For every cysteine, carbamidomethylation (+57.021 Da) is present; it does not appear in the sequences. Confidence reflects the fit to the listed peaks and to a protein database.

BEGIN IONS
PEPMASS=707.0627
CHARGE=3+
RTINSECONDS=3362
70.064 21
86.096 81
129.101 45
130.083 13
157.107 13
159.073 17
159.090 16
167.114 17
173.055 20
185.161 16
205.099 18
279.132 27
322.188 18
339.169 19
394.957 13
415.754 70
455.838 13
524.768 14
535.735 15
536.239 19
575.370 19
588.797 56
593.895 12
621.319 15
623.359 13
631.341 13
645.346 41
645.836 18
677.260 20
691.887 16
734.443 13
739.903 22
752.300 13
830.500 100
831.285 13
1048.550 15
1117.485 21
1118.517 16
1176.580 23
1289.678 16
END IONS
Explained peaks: 70.064 (imm. P); 86.096 (imm. L/I); 129.101 (y1-H2O); 415.754 (y8²⁺); 536.239 (PPPDE internal); 575.370 (y5); 588.797 (b11²⁺); 623.359 (b6-H2O); 645.346 (b12²⁺); 739.903 (y14²⁺); 830.500 (y8); 1176.580 (b11); 1289.678 (b12)
Sequence: KLPSQSPPPDEIPASTTLIK
Assignment confidence: low
Precursor neutral mass: 2118.166 Da

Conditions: Origin (species): Morus alba. Digestion of the proteins employed trypsin. Data were collected with CID fragmentation on 6550 iFunnel Q-TOF LC/MS.